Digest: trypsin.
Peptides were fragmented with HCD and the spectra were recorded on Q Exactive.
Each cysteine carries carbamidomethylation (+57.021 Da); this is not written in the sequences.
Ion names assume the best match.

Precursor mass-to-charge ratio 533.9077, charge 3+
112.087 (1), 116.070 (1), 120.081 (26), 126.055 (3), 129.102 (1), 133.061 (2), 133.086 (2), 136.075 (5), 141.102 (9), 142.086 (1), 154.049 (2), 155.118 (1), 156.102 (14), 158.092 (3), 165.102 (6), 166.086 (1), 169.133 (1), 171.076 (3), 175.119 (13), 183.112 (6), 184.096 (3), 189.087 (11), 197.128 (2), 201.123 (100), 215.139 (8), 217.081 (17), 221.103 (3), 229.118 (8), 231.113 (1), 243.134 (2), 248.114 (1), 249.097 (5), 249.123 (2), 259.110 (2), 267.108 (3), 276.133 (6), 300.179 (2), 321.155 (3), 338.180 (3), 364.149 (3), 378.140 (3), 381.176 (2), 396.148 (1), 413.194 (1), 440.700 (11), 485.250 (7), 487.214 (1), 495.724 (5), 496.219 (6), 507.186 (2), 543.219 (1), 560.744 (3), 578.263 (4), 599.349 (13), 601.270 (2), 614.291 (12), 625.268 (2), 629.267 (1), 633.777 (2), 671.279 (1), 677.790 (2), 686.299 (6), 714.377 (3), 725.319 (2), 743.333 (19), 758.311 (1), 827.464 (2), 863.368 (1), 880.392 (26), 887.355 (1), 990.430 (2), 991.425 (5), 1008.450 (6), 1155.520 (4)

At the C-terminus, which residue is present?
Arginine [R].

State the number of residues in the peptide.
12 residues in total.

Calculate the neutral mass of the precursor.
It comes to 1598.701 Da, via (m/z − 1.00728) × 3.

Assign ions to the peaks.
* 112.087 = immonium R-NH3
* 120.081 = immonium F
* 136.075 = immonium Y
* 158.092 = y1-NH3
* 175.119 = y1
* 189.087 = int. SE-CO
* 201.123 = a2
* 217.081 = int. SE
* 229.118 = b2
* 249.097 = int. HE-H2O
* 267.108 = int. HE
* 276.133 = int. FQ
* 321.155 = y2-NH3
* 338.180 = y2
* 364.149 = int. SEF
* 378.140 = int. HEE-H2O
* 396.148 = int. HEE
* 413.194 = int. FQH
* 440.700 = y6 2+
* 485.250 = y3
* 495.724 = y7-H2O 2+
* 496.219 = y7-NH3 2+
* 543.219 = int. HEEF
* 578.263 = y8 2+
* 614.291 = y4
* 633.777 = y9-H2O 2+
* 677.790 = y10-NH3 2+
* 686.299 = y10 2+
* 725.319 = y5-H2O
* 743.333 = y5
* 863.368 = y6-NH3
* 880.392 = y6
* 991.425 = y7-NH3
* 1008.450 = y7
* 1155.520 = y8

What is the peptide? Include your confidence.
DISEFQHEEFYR - 99%

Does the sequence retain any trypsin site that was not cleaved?
None.

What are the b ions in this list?
b2.

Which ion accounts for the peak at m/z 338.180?
m/z 338.180 represents y2, namely the last 2 residues (YR), charge 1+.